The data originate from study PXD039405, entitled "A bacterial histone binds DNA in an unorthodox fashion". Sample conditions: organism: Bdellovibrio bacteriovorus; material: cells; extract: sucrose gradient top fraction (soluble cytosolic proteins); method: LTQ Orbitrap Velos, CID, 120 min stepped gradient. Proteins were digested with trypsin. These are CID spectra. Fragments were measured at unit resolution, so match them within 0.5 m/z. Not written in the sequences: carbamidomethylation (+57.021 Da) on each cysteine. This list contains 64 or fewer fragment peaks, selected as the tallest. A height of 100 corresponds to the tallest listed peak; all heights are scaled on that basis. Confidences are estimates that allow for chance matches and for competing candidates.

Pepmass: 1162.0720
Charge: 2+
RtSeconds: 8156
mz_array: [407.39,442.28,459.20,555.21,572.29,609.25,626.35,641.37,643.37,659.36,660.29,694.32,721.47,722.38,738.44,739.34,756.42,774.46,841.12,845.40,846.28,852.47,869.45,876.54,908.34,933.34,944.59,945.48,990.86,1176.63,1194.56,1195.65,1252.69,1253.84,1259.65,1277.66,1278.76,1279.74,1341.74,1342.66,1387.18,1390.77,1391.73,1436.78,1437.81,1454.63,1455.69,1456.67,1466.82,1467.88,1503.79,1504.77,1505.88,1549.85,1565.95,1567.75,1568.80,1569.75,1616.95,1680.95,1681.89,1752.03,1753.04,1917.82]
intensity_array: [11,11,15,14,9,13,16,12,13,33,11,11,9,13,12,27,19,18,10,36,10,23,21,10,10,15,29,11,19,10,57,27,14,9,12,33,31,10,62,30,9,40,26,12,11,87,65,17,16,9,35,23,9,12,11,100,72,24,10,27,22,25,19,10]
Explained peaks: 407.39 is y3 | 659.36 is y5 | 774.46 is y6 | 845.40 is y7 | 944.59 is y8 | 1194.56 is y10 | 1341.74 is y11 | 1454.63 is y12 | 1567.75 is y13 | 1680.95 is y14 | 841.12 is y14++ | 1752.03 is y15 | 876.54 is y15++ | 933.34 is y16++ | 990.86 is y17++ | 459.20 is b4 | 572.29 is b5 | 643.37 is b6 | 756.42 is b7 | 869.45 is b8 | 1549.85 is b14 | 641.37 is y5-H2O | 1176.63 is y10-H2O | 1436.78 is y12-H2O | 442.28 is b4-NH3 | 555.21 is b5-NH3 | 626.35 is b6-NH3 | 738.44 is b7-H2O | 739.34 is b7-NH3 | 852.47 is b8-NH3 | 660.29 is y5 13C | 846.28 is y7 13C | 945.48 is y8 13C | 1195.65 is y10 13C | 1342.66 is y11 13C | 1437.81 is y12-H2O 13C | 1455.69 is y12 13C | 1568.80 is y13 13C | 1681.89 is y14 13C | 1753.04 is y15 13C
Shortlist:
* NNDDIAIIIM[+15.9949]SYVADHDIFK: 0.99
Molecular formula: C103H159N25O34S; Error: +4.0 ppm; Share of listed intensity explained: 72%; Source protein: Transcriptional regulator (B9G79_02165, A0A1Z3N4Q6); Position in protein: 81-100; Organism: Bdellovibrio bacteriovorus; Order taken from the database: N1-D3, S11-Y12, H16-D17, I18-K20